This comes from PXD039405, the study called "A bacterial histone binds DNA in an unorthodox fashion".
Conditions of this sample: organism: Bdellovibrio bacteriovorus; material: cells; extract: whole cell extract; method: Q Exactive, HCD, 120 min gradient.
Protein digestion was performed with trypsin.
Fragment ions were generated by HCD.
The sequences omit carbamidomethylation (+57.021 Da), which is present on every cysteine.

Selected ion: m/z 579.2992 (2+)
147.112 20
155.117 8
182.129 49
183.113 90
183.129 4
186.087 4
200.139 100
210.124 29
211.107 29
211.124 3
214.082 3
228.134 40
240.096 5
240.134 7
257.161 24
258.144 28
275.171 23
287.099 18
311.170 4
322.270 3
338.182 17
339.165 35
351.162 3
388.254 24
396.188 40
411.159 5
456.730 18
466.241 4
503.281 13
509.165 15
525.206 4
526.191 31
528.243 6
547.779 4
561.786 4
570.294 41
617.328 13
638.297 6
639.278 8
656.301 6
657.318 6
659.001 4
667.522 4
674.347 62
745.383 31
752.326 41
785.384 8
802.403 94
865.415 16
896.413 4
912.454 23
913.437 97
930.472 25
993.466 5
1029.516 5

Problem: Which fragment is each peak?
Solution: 147.112 y1, 275.171 y2, 388.254 y3, 503.281 y4, 617.328 y5, 674.347 y6, 745.383 y7, 802.403 y8, 930.472 y9, 228.134 b2, 257.161 y2-H2O, 258.144 y2-NH3, 657.318 y6-NH3, 785.384 y8-NH3, 912.454 y9-H2O, 913.437 y9-NH3, 456.730 y9-H2O++, 210.124 b2-H2O, 211.107 b2-NH3, 338.182 b3-H2O, 339.165 b3-NH3, 396.188 b4-NH3, 466.241 b5-H2O, 752.326 b8-H2O, 865.415 b9-H2O, 993.466 b10-H2O, 200.139 a2, 570.294 precursor-H2O++, 186.087 internal QG, 287.099 internal GND

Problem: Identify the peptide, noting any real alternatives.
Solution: {"QVQGAGNDLQK": "99%"}

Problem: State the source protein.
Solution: TIGR03545 family protein (Bd2946, Q6MJ40, Bdellovibrio bacteriovorus), residues 264 to 274.

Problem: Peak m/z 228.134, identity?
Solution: At m/z 228.134: b2, corresponding to the first 2 residues (QV), charge 1+.

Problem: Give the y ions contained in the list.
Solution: y1, y2, y3, y4, y5, y6, y7, y8 and y9.

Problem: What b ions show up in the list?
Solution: b2.